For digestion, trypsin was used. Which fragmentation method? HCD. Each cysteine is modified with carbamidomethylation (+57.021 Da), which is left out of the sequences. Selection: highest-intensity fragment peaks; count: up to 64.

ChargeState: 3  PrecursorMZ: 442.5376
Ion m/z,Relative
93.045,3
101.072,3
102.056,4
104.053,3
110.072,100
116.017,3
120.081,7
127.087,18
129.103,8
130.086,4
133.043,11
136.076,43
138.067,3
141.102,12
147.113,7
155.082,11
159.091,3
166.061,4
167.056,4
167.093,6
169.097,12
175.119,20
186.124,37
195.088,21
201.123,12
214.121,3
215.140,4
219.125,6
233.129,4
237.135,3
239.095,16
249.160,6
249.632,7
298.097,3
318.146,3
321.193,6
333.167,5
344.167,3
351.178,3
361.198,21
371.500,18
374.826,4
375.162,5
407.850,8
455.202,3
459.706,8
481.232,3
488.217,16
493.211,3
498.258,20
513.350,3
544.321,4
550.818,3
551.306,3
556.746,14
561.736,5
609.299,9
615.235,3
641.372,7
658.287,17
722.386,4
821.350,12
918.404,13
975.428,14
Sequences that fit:
* NVHGPYCHWR	99%
PTMs: only the fixed ones
Elemental formula: C59H80N20O14S
Matched intensity: 70%
Backbone bonds with an ion: 8 of 9
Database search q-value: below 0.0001
Neutral mass: 1324.591 Da
Matched peaks:
110.072,immonium H
127.087,internal GP-CO
133.043,immonium C(cam)
136.076,immonium Y
155.082,internal GP
159.091,immonium W
167.093,internal HG-CO
175.119,y1
186.124,a2
195.088,internal HG
214.121,b2
237.135,internal VH
249.632,y3++
298.097,internal CH
318.146,internal GPY
333.167,b3-H2O
351.178,b3
361.198,y2
371.500,y8+++
455.202,internal HGPY
459.706,y6++
481.232,y3-NH3
488.217,y7++
498.258,y3
556.746,y8++
658.287,y4
821.350,y5
918.404,y6
975.428,y7